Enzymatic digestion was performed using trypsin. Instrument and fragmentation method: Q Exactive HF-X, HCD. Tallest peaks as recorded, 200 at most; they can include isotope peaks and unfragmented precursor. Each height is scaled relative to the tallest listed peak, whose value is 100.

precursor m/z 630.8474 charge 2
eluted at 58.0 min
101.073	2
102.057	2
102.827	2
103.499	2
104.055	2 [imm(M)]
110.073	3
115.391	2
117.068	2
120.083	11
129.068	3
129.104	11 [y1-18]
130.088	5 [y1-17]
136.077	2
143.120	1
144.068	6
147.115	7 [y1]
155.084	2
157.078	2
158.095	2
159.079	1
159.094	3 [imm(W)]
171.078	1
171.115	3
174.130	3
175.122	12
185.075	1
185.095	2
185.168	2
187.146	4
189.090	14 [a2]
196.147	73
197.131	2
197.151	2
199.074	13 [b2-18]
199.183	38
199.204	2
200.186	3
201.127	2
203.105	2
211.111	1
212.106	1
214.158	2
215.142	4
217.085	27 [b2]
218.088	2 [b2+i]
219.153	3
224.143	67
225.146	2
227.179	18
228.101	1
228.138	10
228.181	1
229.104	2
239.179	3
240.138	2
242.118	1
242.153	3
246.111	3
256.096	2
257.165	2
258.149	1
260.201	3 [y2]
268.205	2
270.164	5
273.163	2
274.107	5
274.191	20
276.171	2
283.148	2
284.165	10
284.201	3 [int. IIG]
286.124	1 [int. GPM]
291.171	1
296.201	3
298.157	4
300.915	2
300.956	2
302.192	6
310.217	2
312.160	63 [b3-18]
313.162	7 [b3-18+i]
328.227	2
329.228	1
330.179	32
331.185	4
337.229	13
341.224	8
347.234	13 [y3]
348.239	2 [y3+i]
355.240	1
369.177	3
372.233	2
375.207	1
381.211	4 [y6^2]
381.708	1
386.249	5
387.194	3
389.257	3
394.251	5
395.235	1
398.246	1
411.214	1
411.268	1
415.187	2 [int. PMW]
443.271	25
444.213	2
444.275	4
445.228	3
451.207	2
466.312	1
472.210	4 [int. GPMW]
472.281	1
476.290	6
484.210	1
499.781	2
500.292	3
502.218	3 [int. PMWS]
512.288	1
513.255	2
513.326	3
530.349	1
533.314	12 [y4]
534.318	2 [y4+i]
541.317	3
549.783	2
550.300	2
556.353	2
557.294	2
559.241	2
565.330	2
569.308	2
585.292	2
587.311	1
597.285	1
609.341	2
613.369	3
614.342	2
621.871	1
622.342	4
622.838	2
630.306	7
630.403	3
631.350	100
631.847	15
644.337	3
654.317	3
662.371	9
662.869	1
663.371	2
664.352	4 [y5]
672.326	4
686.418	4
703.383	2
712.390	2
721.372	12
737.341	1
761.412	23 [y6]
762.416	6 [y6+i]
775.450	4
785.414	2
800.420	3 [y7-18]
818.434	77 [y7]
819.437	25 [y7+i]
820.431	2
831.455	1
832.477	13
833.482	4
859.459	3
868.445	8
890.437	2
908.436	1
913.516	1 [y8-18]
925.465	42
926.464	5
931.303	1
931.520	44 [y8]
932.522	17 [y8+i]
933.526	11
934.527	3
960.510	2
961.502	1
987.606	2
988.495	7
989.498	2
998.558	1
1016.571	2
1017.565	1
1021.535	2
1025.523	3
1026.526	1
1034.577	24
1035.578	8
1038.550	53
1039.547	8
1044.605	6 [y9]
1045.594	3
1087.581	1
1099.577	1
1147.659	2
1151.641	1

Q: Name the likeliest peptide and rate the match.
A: DTIIGPMWSLK
Chance of being right: 99%
Lower-ranked matches: none found
Probably mixed in: LLTTGLWSLTR [z=2] - 175.12 (y1) | 227.18 (b2) | 276.17 (y2) | 328.23 (b3) | 389.26 (y3) | 476.29 (y4) | 662.37 (y5) | 832.48 (y7) | 933.53 (y8) | 1034.58 (y9) | 1147.66 (y10)